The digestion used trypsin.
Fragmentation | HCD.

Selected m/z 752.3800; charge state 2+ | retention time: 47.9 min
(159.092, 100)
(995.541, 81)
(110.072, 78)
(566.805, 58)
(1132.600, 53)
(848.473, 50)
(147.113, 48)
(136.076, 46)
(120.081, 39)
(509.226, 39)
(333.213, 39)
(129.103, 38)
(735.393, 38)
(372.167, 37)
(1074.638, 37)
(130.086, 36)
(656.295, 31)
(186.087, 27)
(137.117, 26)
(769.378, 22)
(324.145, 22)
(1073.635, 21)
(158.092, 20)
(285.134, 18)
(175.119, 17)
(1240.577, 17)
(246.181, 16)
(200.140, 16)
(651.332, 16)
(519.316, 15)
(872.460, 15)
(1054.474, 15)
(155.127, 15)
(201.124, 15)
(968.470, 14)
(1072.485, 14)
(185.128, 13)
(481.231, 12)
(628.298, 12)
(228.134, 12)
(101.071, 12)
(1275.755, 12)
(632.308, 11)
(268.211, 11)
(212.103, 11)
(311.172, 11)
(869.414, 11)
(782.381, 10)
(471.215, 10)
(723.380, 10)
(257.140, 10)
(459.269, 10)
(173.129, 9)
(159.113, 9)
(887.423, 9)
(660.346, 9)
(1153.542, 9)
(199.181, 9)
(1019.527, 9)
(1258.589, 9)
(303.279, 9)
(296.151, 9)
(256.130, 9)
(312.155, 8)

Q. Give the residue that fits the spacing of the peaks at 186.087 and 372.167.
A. Peak-to-peak difference 186.080; matches tryptophan (W), residue mass 186.079.

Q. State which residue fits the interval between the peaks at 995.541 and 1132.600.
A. Measured gap 137.059 versus residue mass 137.059: a match to histidine (H).

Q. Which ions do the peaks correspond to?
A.
- y1, 147.113
- y2, 246.181
- y3, 333.213
- y5, 519.316
- y7, 735.393
- y8, 848.473
- y9, 995.541
- y10, 1132.600
- y10 2+, 566.805
- b2, 186.087
- b3, 372.167
- b4, 509.226
- b5, 656.295
- b6, 769.378
- b9, 1072.485
- b11, 1258.589
- y1-H2O, 129.103
- y1-NH3, 130.086
- y11-NH3 2+, 651.332
- b9-H2O, 1054.474
- b10-H2O, 1153.542
- b11-H2O, 1240.577
- a2, 158.092
- a4, 481.231
- a5, 628.298
- internal-IS-CO, 173.129
- internal-IS, 201.124
- internal-HF-CO, 257.140
- internal-HF, 285.134
- internal-WH-CO, 296.151
- internal-WH, 324.145
- internal-WHF, 471.215
- H immonium, 110.072
- F immonium, 120.081
- W immonium, 159.092

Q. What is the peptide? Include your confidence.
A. NAWHFISESVSVK
Match confidence: 0.90
Runners-up: nothing close

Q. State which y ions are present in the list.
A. y1, y2, y3, y5, y7, y8, y9 and y10.

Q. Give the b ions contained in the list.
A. b2, b3, b4, b5, b6, b9 and b11.

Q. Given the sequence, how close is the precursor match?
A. Theoretical m/z 752.3832; mass error -4.2 ppm.